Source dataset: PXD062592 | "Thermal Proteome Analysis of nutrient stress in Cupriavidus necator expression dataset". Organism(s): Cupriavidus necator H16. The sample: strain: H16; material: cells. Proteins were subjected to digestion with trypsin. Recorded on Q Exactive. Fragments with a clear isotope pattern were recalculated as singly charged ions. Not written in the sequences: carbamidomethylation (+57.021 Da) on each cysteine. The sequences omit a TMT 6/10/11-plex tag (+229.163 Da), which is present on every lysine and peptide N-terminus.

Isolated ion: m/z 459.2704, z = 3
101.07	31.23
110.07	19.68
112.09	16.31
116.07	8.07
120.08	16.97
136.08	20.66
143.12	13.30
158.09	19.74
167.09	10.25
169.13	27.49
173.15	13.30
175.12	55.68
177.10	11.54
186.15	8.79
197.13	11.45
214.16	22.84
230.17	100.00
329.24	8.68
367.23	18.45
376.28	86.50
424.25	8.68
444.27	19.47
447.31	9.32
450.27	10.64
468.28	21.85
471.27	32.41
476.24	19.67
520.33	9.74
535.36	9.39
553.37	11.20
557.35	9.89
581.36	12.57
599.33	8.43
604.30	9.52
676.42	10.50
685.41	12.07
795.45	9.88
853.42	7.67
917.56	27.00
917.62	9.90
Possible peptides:
- HTIPVQPAQR, firm
Mods: only the fixed ones
Monoisotopic mass: 1374.7935 Da
Precursor mass error: -3.0 ppm
Share of listed intensity explained: 49%
Protein match: Copper resistance protein A, multi-copper oxidase (copA, Q0JZ57)
Species: Cupriavidus necator
Neutral mass: 1374.789 Da
Residues the ladder does not order: P4-V5, P7-Q9
Fragment matches: 175.12 -> y1, 471.27 -> y4, 599.33 -> y5, 795.45 -> y7, 367.23 -> b1, 468.28 -> b2, 581.36 -> b3, 158.09 -> y1-NH3, 450.27 -> b2-H2O, 444.27 -> b6-H2O^2+, 553.37 -> a3, 101.07 -> immonium Q, 110.07 -> immonium H, 112.09 -> immonium R-NH3, 230.17 -> tag ion